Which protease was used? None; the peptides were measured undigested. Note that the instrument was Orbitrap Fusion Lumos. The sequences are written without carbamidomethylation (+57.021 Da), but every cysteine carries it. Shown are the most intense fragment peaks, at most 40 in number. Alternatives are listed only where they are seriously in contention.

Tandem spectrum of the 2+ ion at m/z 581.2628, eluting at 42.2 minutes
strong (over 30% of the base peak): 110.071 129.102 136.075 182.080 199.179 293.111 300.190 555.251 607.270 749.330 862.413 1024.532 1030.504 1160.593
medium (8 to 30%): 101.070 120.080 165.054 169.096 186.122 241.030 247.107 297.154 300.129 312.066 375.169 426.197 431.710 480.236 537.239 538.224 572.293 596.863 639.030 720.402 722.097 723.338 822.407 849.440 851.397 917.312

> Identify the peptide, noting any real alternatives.
QGNPASPAQEY
Estimated confidence: 99%
Lower-ranked matches: none found

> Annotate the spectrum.
a1+ 101.070, Imm-Y 136.075, y1+ 182.080, y2-H2O+ 293.111, internal-PAQ 297.154, b3+ 300.129, internal-PAQE 426.197, b6-H2O+ 537.239, b6-NH3+ 538.224, b6+ 555.251, y5+ 607.270, b8+ 723.338, b9+ 851.397

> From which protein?
Proline-serine-threonine phosphatase-interacting protein 1 (PSTPIP1, O43586, Homo sapiens), residues 354 to 364.

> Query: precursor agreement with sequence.
From the calculated m/z, 581.2622, an error of +1.1 ppm follows.

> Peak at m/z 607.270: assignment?
m/z: 607.270 | Ion: y5+ | Description: the last 5 residues (PAQEY), charge 1+

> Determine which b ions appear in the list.
b3, b6, b8 and b9.